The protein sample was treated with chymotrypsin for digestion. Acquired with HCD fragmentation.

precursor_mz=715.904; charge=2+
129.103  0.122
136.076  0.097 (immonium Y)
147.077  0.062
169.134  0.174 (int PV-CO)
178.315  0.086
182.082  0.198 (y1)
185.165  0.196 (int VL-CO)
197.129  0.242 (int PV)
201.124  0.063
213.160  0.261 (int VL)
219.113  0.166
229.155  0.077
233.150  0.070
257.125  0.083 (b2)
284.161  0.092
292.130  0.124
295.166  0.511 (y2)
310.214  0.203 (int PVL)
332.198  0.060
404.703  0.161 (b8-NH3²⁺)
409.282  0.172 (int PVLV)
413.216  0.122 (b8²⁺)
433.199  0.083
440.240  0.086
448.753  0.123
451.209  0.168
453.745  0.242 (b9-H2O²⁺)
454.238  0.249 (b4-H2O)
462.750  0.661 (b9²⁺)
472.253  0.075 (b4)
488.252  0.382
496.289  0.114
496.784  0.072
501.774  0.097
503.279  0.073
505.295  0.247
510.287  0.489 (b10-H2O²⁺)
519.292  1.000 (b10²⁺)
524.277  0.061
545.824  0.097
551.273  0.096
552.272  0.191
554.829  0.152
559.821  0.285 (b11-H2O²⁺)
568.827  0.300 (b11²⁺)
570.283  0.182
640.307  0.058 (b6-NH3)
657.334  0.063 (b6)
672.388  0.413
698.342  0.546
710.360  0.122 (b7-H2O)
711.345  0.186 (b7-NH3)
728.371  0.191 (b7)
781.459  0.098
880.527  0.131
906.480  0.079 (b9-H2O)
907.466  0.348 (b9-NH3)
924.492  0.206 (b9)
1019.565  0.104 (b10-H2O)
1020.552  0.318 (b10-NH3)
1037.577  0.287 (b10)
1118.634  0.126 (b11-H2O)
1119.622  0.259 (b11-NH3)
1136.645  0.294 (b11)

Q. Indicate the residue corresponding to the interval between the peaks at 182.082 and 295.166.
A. Between the peaks lies a gap of 113.084, matching leucine or isoleucine (L/I), for which the residue mass is 113.084.

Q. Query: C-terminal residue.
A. Tyrosine, written Y.

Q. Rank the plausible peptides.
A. QQKSGQAPVLVIY [99%]